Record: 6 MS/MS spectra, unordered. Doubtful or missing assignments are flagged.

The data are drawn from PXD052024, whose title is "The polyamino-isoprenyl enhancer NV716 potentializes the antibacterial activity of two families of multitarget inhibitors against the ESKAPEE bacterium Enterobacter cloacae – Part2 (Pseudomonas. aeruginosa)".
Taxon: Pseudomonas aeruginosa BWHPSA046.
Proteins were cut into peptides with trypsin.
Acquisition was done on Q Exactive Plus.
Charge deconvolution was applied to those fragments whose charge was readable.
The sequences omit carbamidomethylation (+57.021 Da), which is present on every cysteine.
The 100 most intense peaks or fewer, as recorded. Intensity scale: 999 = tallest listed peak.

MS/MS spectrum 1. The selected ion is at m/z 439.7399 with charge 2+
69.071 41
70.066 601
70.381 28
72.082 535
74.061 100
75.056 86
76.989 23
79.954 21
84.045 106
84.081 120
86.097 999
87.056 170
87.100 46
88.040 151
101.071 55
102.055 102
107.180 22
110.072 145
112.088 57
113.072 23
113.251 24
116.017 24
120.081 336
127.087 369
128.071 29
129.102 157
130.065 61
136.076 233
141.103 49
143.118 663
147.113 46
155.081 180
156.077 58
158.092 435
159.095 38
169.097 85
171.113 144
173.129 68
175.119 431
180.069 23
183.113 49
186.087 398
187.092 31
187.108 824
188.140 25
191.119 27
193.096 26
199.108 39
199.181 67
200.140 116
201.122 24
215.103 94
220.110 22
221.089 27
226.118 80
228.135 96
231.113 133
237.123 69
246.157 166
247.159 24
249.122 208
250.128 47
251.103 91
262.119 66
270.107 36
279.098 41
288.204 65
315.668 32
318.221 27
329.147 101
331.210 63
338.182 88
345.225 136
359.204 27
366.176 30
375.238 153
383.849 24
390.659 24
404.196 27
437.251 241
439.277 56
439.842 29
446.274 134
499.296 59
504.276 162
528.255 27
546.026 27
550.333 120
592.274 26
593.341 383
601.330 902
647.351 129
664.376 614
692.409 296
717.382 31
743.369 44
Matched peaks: 86.10 immonium L/I, 187.11 a2, 664.38 y5, 72.08 immonium V, 158.09 y1-NH3, 175.12 y1, 437.25 y3, 136.08 immonium Y, 87.06 immonium N, 88.04 a1, 647.35 y5-NH3, 550.33 y4, 329.15 b3, 215.10 b2, 338.18 y2, 112.09 immonium R-NH3, 87.10 immonium L/I 13C, 159.10 y1-NH3 13C
Candidate: DVNLVYR (55%)

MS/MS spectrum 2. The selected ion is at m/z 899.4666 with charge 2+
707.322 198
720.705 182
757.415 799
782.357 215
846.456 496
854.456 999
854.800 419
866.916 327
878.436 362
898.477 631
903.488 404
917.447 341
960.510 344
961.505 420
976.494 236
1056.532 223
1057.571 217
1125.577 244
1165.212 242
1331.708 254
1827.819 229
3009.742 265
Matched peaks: nothing assigned
Candidate: unassigned

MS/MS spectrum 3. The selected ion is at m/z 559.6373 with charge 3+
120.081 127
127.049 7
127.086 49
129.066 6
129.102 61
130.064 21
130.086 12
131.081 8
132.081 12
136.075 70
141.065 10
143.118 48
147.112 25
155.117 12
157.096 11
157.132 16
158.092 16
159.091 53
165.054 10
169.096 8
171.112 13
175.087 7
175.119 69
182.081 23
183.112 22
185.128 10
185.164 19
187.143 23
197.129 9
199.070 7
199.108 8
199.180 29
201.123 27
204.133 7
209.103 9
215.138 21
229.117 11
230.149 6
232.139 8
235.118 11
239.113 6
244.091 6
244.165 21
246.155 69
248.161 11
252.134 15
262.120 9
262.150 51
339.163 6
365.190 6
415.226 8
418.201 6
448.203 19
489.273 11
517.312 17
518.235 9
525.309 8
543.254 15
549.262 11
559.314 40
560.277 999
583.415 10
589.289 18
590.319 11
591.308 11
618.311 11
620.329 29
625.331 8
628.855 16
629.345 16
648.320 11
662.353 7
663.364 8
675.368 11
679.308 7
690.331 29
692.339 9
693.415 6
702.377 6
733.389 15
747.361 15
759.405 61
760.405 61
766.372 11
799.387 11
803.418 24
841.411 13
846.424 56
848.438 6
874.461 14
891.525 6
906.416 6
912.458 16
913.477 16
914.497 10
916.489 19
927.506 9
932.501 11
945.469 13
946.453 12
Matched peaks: 136.08 immonium Y, 175.12 y1, 159.09 immonium W, 620.33 a5, 690.33 y5, 803.42 y6, 916.49 y7, 589.29 y4, 158.09 y1-NH3, 648.32 b5, 365.19 b3
Candidate: HVQPWILLTNYHR (45%)

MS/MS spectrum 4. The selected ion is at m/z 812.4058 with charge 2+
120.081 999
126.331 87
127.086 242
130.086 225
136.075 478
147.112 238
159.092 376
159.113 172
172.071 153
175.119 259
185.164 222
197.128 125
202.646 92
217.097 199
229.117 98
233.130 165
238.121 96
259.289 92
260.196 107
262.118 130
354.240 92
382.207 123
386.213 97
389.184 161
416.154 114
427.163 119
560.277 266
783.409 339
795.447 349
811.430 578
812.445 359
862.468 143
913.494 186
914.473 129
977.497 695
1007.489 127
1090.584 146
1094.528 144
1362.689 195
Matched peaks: nothing assigned
Candidate: unidentified

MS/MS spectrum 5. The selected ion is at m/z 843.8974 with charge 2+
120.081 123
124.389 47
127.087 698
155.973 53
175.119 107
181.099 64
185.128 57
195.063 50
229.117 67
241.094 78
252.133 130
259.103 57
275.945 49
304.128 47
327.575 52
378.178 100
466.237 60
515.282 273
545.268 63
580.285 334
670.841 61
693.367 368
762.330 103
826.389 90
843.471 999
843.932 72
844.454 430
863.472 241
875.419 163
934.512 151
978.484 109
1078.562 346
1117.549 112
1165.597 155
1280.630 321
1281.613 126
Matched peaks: nothing assigned
Candidate: unknown

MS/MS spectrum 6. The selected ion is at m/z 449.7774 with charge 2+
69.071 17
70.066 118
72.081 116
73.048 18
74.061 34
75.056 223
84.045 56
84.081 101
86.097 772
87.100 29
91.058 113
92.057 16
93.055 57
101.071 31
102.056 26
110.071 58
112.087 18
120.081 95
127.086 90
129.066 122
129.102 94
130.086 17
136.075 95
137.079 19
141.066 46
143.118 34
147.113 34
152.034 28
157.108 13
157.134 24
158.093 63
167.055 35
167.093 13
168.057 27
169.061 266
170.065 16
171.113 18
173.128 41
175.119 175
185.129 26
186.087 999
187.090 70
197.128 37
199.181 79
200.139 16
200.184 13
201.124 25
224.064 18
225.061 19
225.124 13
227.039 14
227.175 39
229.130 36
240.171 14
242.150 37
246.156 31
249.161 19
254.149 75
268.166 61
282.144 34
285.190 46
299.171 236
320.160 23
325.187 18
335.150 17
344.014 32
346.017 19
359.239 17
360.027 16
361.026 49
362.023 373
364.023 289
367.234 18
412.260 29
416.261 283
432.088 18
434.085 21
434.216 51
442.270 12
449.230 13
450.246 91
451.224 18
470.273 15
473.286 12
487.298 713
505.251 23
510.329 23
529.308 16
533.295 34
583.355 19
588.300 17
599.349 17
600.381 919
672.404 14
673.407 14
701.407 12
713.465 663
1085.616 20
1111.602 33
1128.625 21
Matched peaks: 186.09 b2, 600.38 y6, 86.10 immonium L/I, 487.30 y5, 713.47 y7, 416.26 y4, 169.06 b2-NH3, 299.17 b3, 175.12 y1, 129.07 int. AG, 199.18 int. IL-CO, 187.09 b2 13C, 158.09 a2, 84.05 immonium Q-NH3, 227.18 int. IL, 242.15 int. QI, 229.13 y2-NH3, 282.14 b3-NH3, 143.12 int. GL-CO, 101.07 immonium Q, 246.16 y2, 87.10 immonium L/I 13C, 185.13 int. LA, 157.13 int. LA-CO, 583.36 y6-NH3, 112.09 immonium R-NH3, 171.11 int. GL, 359.24 y3, 170.07 b2-NH3 13C, 470.27 y5-NH3, 200.18 int. IL-CO 13C, 157.11 y1-H2O
Candidate: GQILAGLAR (98%)